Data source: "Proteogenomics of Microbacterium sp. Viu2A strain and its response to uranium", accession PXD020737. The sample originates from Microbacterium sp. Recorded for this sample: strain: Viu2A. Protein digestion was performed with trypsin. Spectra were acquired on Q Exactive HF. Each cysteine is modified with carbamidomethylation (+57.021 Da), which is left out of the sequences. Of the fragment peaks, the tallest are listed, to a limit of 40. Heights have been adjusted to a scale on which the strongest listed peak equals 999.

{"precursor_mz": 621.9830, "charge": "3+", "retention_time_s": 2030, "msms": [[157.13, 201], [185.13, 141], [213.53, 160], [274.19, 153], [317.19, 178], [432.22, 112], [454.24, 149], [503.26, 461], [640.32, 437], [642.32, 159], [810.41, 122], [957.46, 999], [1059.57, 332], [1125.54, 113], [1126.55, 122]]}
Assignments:
mz,ion
957.46,b8
503.26,y5
640.32,y6
317.19,y3
642.32,b5
454.24,y9^2
1126.55,b10 isotope
810.41,y8
1125.54,b10
432.22,y4
Match: RVQEELSDPAVHADAAR (prob. 0.99)
Molecular formula: C77H126N26O28; Calculated mass: 1862.9235 Da; Precursor mass error: +2.0 ppm; Intensity explained: 74%; Bond coverage: 8 of 16; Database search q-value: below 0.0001; Observed mass: 1862.927 Da